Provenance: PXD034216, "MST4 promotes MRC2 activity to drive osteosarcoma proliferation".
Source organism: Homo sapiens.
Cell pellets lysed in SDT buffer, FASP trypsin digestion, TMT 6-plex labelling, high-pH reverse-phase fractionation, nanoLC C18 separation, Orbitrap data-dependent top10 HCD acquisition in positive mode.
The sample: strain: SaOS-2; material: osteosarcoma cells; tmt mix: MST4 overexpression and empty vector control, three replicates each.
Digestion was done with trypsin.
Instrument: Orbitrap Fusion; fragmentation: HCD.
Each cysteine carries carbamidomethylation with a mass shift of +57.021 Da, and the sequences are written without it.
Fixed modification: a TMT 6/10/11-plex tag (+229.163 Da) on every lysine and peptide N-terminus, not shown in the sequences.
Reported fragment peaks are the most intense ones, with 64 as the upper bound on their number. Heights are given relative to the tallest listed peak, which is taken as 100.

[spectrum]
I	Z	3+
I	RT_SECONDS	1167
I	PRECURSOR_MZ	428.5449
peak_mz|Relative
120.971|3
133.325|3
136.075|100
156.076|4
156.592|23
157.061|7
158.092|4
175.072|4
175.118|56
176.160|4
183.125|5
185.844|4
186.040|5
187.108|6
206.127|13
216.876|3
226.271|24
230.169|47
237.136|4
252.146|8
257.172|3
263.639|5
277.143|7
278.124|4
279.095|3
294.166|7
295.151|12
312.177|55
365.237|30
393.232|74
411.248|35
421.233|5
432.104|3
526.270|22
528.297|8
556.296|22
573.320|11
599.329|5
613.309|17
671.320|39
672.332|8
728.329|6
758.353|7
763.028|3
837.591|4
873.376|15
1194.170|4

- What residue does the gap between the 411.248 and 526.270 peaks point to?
  The distance between the peaks is 115.022, which fits the residue mass of aspartate (D), 115.027.

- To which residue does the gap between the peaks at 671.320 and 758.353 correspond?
  With a residue mass of 87.032, serine (S) matches the gap of 87.033.

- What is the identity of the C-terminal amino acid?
  Arginine (R)

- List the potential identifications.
  YYN[Deamidated]SDVHR
Estimated probability: 0.99
Other candidates: none

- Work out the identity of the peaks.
  Y immonium	136.075
y2^2	156.592
y1-17	158.092
y1	175.118
y3^2	206.127
tag ion	230.169
int VH	237.136
y4^2	263.639
int YN[Deamidated]	279.095
y2-18	294.166
y2-17	295.151
y2	312.177
a1	365.237
b1	393.232
y3	411.248
y4	526.270
a2	528.297
b2	556.296
y5	613.309
b3	671.320
y6	728.329
b4	758.353
b5	873.376

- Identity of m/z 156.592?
  The m/z 156.592 peak is y2^2, meaning the last 2 residues (HR), charge 2+.

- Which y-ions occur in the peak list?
  y1, y2, y3, y4, y5 and y6.

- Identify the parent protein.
  Spermidine synthase (SRM, P19623), residues 278 to 285.

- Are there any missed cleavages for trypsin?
  There are none.